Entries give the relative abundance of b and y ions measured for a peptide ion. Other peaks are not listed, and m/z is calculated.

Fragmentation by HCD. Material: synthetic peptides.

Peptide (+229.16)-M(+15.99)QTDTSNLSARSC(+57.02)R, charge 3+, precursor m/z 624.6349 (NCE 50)
175.1190 [100] y1
289.6450 [3] y4^2
325.1636 [10] y5^2
335.1496 [23] y2
368.6796 [8] y6^2
377.2056 [18] b1
422.1816 [64] y3
425.2216 [12] y7^2
482.2431 [14] y8^2
505.2642 [12] b2
525.7591 [29] y9^2
576.2830 [58] y10^2
578.2827 [3] y4
606.3119 [4] b3
633.7964 [27] y11^2
649.3198 [4] y5
684.3203 [6] y12^2
721.3388 [16] b4
736.3519 [6] y6
822.3865 [1] b5
849.4360 [3] y7
963.4789 [3] y8
1050.5109 [4] y9
1136.5455 [3] b8

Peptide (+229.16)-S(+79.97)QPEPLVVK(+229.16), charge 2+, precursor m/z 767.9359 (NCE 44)
376.2757 [100] y1
392.7783 [2] y5^2
397.1686 [23] b1
475.3441 [80] y2
525.2272 [2] b2
574.4125 [40] y3
687.4966 [9] y4
751.3225 [4] b4
784.5494 [49] y5
913.5920 [3] y6
1010.6448 [10] y7

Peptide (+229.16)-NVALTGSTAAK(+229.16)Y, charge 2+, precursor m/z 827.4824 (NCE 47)
344.2131 [100] b1
443.2816 [48] b2
514.3187 [52] b3
539.3391 [8] y2
610.3762 [7] y3
627.4027 [15] b4
681.4133 [3] y4
728.4504 [6] b5
782.4610 [2] y5
785.4719 [5] b6
872.5039 [4] b7
926.5145 [2] y7
973.5516 [3] b8

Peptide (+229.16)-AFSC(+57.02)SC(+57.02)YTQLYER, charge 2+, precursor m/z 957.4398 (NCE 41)
175.1190 [92] y1
301.2073 [100] b1
304.1616 [11] y2
405.2112 [5] y6^2
448.2757 [42] b2
467.2249 [17] y3
535.3077 [31] b3
580.3090 [13] y4
695.3384 [25] b4
708.3675 [11] y5
782.3704 [25] b5
809.4152 [8] y6
942.4011 [31] b6
972.4785 [7] y7
1105.4645 [11] b7
1132.5092 [4] y8
1206.5121 [5] b8
1219.5413 [5] y9
1334.5707 [4] b9
1379.5719 [3] y10
1466.6039 [6] y11
1613.6722 [3] y12

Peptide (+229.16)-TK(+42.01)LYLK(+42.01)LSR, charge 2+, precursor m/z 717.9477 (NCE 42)
175.1190 [100] y1
262.1510 [20] y2
331.2179 [42] b1
375.2350 [18] y3
501.3234 [77] b2
545.3406 [25] y4
614.4075 [88] b3
658.4246 [17] y5
777.4708 [76] b4
821.4880 [24] y6
890.5549 [30] b5
934.5720 [14] y7
1060.6604 [11] b6
1104.6776 [15] y8

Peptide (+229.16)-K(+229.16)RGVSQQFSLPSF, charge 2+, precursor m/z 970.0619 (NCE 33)
166.0863 [2] y1
253.1183 [12] y2
350.1711 [50] y3
463.2551 [4] y4
557.8585 [5] b6^2
587.4281 [4] b1
621.8878 [20] b7^2
695.4220 [27] b8^2
738.9380 [100] b9^2
743.5292 [2] b2
795.4800 [62] b10^2
844.0064 [6] b11^2
887.5224 [10] b12^2
899.6191 [2] b4
986.6511 [1] b5
1114.7097 [1] b6
1242.7683 [3] b7
1389.8367 [2] b8
1476.8688 [4] b9
1589.9528 [7] b10